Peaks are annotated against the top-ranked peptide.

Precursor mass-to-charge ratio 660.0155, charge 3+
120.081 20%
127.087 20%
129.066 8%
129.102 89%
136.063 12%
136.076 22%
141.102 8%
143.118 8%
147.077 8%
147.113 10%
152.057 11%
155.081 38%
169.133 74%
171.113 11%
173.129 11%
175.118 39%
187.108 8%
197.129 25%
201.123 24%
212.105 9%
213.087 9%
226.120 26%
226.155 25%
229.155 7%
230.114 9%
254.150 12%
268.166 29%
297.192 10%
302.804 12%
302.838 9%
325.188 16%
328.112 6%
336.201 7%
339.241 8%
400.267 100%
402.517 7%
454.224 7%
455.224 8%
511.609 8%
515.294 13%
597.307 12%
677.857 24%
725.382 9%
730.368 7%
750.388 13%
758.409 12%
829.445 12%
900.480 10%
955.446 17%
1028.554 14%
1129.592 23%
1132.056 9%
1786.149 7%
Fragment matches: 175.118 -> y1+ +R, 400.267 -> y3+ +PK, 515.294 -> y4+ +D, 758.409 -> y6+ +KD, 829.445 -> y7+ +A, 900.480 -> y8+ +A, 1028.554 -> y10+ +GA, 1129.592 -> y11+ +T, 677.857 -> y13++ +PQ, 171.113 -> b2+ +IG, 268.166 -> b3+ +P, 143.118 -> a2+, 212.105 -> int. TGA-H2O, 230.114 -> int. TGA, 254.150 -> int. GPV, 325.188 -> int. GPVA, 328.112 -> int. DDP, 455.224 -> int. PQTGA
Proposed sequence: IGPVAADPQTGAAAKDDPKR
Confidence in the match: confident
Elemental formula: C84H140N26O29
Calculated mass: 1977.0280 Da
Precursor mass error: -1.7 ppm
Intensity explained: 37%
Measured neutral mass: 1977.025 Da
Order not fixed by the main ion series: I1-G2, V4-D7, P8-Q9, G11-A12, K15-D16, P18-K19

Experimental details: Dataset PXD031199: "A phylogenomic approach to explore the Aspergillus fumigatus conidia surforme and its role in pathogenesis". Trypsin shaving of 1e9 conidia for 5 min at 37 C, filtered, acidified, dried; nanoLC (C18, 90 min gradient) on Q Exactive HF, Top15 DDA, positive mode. Experimental condition: material: conidial surface peptides (trypsin shaving); medium: potato dextrose agar. Proteins were proteolysed with trypsin. Tandem mass spectra were obtained on Q Exactive HF.